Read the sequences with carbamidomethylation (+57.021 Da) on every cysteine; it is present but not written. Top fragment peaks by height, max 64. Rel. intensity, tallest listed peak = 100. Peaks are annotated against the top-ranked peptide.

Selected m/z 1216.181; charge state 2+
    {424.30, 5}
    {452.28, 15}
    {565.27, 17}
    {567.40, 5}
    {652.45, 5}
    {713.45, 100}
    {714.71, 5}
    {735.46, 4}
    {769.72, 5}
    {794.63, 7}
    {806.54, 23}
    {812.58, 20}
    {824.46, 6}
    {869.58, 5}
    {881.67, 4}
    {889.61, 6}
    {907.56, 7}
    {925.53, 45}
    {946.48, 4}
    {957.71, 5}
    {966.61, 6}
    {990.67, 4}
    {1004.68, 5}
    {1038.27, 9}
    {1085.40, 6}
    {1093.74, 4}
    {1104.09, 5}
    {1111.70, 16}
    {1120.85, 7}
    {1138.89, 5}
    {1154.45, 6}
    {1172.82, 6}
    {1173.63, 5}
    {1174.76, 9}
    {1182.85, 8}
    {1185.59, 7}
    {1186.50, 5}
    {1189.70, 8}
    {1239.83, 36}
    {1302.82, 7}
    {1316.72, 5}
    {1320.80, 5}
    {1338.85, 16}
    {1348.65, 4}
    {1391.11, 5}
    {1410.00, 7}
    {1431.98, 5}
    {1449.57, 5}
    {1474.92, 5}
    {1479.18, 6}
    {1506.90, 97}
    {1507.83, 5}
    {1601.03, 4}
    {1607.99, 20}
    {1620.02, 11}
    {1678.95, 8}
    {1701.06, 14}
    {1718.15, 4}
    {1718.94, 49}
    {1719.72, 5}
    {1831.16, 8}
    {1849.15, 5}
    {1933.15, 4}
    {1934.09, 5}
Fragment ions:
- a4, 424.30
- b4, 452.28
- b5, 565.27
- b6, 652.45
- y6, 713.45
- b7-H2O, 735.46
- b8-H2O, 806.54
- y7, 812.58
- b8, 824.46
- b9 or y8, 925.53
- y19++, 990.67
- b10-H2O, 1004.68
- y20-H2O++, 1038.27
- y21++, 1104.09
- y9, 1111.70
- b12-H2O, 1174.76
- y10, 1182.85
- y11, 1239.83
- b14-H2O, 1302.82
- y12, 1338.85
- y13, 1410.00
- y14, 1506.90
- y14 13C, 1507.83
- y15, 1607.99
- b16, 1620.02
- y16, 1678.95
- b17-H2O, 1701.06
- b17, 1718.94
- y18-H2O, 1849.15
Putative peptide: (-17.03)-QLNLLSTATPAVGAWLVPIDQLK
ID confidence: confident, 99%
Alternative assignments: nothing close
Modifications: cyclisation to pyroglutamate on the N-terminus | Formula: C113H183N27O32 | Calculated monoisotopic mass: 2430.3522 Da | Bond coverage: 14 of 22 | From protein: Bridge-like lipid transfer protein family member 1 (Bltp1, A2AAE1) | Precursor neutral mass: 2430.347 Da | Stretches of unproven order: Q1-L2, N3-L4, W15-L16, P18-K23

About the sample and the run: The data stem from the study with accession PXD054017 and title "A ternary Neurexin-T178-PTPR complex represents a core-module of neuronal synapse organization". Species in the dataset: Mus musculus and Rattus norvegicus. Proteins were proteolysed with trypsin. Fragmentation technique: CID. Expect fragment mass errors of up to 0.5 m/z.